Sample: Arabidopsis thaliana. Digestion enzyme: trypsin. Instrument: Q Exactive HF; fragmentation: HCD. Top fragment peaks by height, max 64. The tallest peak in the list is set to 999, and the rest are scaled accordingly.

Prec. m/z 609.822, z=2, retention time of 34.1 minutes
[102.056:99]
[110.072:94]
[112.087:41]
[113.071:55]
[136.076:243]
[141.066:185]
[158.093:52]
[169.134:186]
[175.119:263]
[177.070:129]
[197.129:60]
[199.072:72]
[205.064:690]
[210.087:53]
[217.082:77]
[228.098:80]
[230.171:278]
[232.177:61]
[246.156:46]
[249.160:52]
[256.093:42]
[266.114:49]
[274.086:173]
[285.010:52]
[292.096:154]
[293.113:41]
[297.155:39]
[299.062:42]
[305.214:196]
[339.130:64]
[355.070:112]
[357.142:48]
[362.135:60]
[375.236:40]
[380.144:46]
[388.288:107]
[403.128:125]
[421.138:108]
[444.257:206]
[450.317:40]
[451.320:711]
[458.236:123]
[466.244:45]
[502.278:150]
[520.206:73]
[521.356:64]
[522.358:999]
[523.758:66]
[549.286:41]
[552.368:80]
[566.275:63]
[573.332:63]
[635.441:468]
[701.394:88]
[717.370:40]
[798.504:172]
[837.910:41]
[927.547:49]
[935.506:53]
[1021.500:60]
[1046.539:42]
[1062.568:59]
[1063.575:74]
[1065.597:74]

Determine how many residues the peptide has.
A total of 8 residues.

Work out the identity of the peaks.
522.358 is y2, 451.320 is y1, 205.064 is b2, 635.441 is y3, 136.076 is imm Y, 305.214 is intact tag, 141.066 is b2-CH4SO, 274.086 is b3-H2O, 798.504 is y4, 292.096 is b3, 177.070 is a2, 403.128 is b4-H2O, 421.138 is b4, 102.056 is imm E, 228.098 is b3-CH4SO, 217.082 is int SE, 520.206 is b5-CH4SO, 199.072 is int SE-H2O, 362.135 is int SEY-H2O, 927.547 is y5, 357.142 is b4-CH4SO, 380.144 is int SEY, 293.113 is int EY

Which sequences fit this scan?
M[+15.9949]GSEYLAK[+304.2071] 0.99

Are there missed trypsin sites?
Count: 0.

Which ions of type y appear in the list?
y1, y2, y3, y4 and y5.